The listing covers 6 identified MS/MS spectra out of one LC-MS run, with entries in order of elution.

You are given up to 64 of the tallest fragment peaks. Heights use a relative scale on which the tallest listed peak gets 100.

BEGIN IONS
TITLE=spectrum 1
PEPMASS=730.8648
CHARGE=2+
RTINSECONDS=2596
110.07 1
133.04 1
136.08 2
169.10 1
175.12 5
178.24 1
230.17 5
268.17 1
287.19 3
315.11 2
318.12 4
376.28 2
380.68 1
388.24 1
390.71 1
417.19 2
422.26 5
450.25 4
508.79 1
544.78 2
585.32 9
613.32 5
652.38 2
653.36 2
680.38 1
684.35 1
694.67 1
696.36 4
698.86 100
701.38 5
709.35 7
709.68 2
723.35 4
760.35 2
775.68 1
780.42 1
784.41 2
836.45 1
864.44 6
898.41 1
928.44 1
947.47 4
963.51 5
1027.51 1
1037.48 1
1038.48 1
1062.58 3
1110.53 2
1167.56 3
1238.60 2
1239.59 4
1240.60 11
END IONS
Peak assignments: 175.12 -> y1, 701.38 -> y6, 287.19 -> b1, 450.25 -> b2, 613.32 -> b3, 760.35 -> b4, 928.44 -> b6, 1027.51 -> b7, 318.12 -> y2-17, 417.19 -> y3-17, 684.35 -> y6-17, 784.41 -> y7-64, 947.47 -> y8-64, 1110.53 -> y9-64, 696.36 -> b4-64, 864.44 -> b6-64, 963.51 -> b7-64, 1062.58 -> b8-64, 422.26 -> a2, 585.32 -> a3, 698.86 -> precursor-64(2+), 268.17 -> int(PAV), 133.04 -> C(cam) immonium, 136.08 -> Y immonium, 230.17 -> cleaved tag
Peptide: [TMT6plex]-GYYM[Oxidation]PAVVC[Carbamidomethyl]R 0.99
Calculated mass: 1459.7155 Da
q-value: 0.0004
Source protein: Secreted phosphoprotein 24 (SPP2, A0ABI8A913)
Neutral mass: 1459.715 Da
Stretches of unproven order: P5-A6, V8-C9

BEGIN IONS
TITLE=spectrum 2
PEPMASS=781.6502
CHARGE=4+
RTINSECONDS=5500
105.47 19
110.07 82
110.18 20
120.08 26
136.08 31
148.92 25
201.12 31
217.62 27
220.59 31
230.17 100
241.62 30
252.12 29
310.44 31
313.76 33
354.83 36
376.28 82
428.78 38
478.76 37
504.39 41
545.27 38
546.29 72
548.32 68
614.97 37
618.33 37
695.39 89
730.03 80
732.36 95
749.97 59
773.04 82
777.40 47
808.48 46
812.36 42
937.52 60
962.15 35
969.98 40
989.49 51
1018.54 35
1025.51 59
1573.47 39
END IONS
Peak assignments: 376.28 -> y1, 548.32 -> y3, 695.39 -> y4, 808.48 -> y5, 937.52 -> y6, 546.29 -> b3, 732.36 -> b5, 1025.51 -> b15(2+), 777.40 -> precursor-17(4+), 110.07 -> H immonium, 120.08 -> F immonium, 230.17 -> cleaved tag
Peptide: [TMT6plex]-GC[Carbamidomethyl]VADQSAANC[Carbamidomethyl]EK[TMT6plex]SLHELFGDK[TMT6plex] 0.90
Calculated mass: 3122.5734 Da
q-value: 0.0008
Source protein: Albumin (ALB, A0ABI7XGQ1)
Neutral mass: 3122.572 Da
Stretches of unproven order: G1-V3, A4-D5, Q6-L15, G20-D21

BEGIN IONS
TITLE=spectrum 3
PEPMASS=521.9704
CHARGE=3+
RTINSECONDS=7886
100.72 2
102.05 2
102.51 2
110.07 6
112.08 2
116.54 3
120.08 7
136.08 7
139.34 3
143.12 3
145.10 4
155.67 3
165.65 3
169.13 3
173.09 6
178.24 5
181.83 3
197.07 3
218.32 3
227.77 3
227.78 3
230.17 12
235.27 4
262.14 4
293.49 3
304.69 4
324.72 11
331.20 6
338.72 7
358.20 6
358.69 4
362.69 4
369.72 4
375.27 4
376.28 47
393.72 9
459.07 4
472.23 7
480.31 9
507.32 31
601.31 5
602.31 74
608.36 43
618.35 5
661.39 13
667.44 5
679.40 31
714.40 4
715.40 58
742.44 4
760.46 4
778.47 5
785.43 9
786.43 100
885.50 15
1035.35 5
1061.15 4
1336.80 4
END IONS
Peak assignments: 376.28 -> y1, 507.32 -> y2, 608.36 -> y3, 304.69 -> y3(2+), 679.40 -> y4, 778.47 -> y5, 602.31 -> b3, 715.40 -> b4, 786.43 -> b5, 885.50 -> b6, 661.39 -> y4-18, 331.20 -> y4-18(2+), 760.46 -> y5-18, 145.10 -> int(AT-28), 173.09 -> int(AT), 230.17 -> cleaved tag
Peptide: [TMT6plex]-AWDIAVATMK[TMT6plex] 0.99
Calculated mass: 1562.8896 Da
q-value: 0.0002
Source protein: peptidylprolyl isomerase (FKBP4, A0ABI7Z705)
Neutral mass: 1562.889 Da
Stretches of unproven order: A1-D3

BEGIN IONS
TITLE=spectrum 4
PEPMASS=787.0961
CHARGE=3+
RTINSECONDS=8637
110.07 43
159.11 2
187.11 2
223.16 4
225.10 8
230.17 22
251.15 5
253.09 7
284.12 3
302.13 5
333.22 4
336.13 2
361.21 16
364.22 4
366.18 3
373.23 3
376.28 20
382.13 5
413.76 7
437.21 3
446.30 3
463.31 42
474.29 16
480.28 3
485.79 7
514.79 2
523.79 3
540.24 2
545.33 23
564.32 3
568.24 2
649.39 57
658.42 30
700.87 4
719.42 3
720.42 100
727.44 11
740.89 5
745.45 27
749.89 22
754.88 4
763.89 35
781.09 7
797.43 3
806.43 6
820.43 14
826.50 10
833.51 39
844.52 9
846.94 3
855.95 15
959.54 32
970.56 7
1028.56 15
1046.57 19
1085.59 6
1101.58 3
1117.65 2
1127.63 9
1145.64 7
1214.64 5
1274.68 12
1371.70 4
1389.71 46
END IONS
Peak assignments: 376.28 -> y1, 463.31 -> y2, 649.39 -> y3, 720.42 -> y4, 833.51 -> y5, 970.56 -> y6, 485.79 -> y6(2+), 1085.59 -> y7, 1214.64 -> y8, 700.87 -> y10(2+), 361.21 -> b1, 474.29 -> b2, 545.33 -> b3, 658.42 -> b4, 745.45 -> b5, 844.52 -> b6, 959.54 -> b7, 1046.57 -> b8, 1145.64 -> b9, 1274.68 -> b10, 1389.71 -> b11, 763.89 -> b12(2+), 820.43 -> b13(2+), 855.95 -> b14(2+), 223.16 -> y2-18(2+), 727.44 -> b5-18, 826.50 -> b6-18, 1028.56 -> b8-18, 1127.63 -> b9-18, 1371.70 -> b11-18, 754.88 -> b12-18(2+), 846.94 -> b14-18(2+), 333.22 -> a1, 446.30 -> a2, 1117.65 -> a9, 781.09 -> precursor-18(3+), 159.11 -> int(SV-28), 187.11 -> int(SV), 225.10 -> int(DH-28), 251.15 -> int(HL), 253.09 -> int(DH), 284.12 -> int(SVD-18), 302.13 -> int(SVD), 366.18 -> int(DHL), 382.13 -> int(EDH), 437.21 -> int(DHLA), 110.07 -> H immonium, 230.17 -> cleaved tag
Peptide: [TMT6plex]-MIALSVDSVEDHLAWSK[TMT6plex] 0.99
Calculated mass: 2358.2659 Da
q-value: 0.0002
Source protein: Peroxiredoxin-6 (PRDX6, A0ABI7WE97)
Neutral mass: 2358.266 Da
Stretches of unproven order: none

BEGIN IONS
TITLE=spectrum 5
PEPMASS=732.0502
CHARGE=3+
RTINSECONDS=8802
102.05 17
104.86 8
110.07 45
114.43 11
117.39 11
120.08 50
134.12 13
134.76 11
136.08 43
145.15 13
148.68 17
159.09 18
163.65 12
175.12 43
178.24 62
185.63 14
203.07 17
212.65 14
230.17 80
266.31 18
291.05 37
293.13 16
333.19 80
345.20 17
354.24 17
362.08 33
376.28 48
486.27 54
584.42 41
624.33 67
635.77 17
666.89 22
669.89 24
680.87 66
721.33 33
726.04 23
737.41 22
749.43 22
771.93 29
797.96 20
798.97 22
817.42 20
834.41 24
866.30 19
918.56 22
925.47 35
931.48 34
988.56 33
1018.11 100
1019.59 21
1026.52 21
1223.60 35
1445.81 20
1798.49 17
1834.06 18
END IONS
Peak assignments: 175.12 -> y1, 333.19 -> y3, 721.33 -> y6, 834.41 -> y7, 1223.60 -> y10, 925.47 -> y15(2+), 345.20 -> b1, 486.27 -> b6(2+), 624.33 -> b8(2+), 680.87 -> b9(2+), 737.41 -> b10(2+), 817.42 -> b11(2+), 931.48 -> b13(2+), 726.04 -> precursor-18(3+), 102.05 -> E immonium, 120.08 -> F immonium, 230.17 -> cleaved tag
Peptide: [TMT6plex]-DLRLEDFELLC[Carbamidomethyl]LDGTR 0.99
Calculated mass: 2193.1303 Da
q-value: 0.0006
Source protein: Lactotransferrin (LTF, A0ABI7ZHK1)
Neutral mass: 2193.129 Da
Stretches of unproven order: L2-D6, F7-E8, L12-D13, G14-T15

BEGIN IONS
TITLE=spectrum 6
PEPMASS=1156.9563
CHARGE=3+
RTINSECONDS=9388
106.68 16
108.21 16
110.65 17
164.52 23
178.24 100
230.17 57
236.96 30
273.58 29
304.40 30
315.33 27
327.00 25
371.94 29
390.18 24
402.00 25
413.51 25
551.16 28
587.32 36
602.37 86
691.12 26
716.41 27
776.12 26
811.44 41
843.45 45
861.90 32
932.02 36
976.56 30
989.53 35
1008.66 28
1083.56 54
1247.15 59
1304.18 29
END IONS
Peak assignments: 602.37 -> y3, 716.41 -> y4, 976.56 -> y6, 587.32 -> b3, 811.44 -> b10(2+), 932.02 -> b12(2+), 989.53 -> b13(2+), 1083.56 -> b15(2+), 1247.15 -> b18(2+), 230.17 -> cleaved tag
Peptide: [TMT6plex]-IEDSFSVK[TMT6plex]EQLQDMGLVDLFNPEK[TMT6plex] 0.90
Calculated mass: 3467.8467 Da
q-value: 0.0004
Source protein: Serpin family C member 1 (SERPINC1, A0ABI7WBG2)
Neutral mass: 3467.847 Da
Stretches of unproven order: I1-D3, S4-Q10, L11-Q12, M14-G15, L16-D18, L19-F20, P22-K24

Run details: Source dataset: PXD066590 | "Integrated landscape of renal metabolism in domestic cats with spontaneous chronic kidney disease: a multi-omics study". This sample is of Felis catus origin. The proteins were cleaved with trypsin. MS instrument: Orbitrap Fusion Lumos.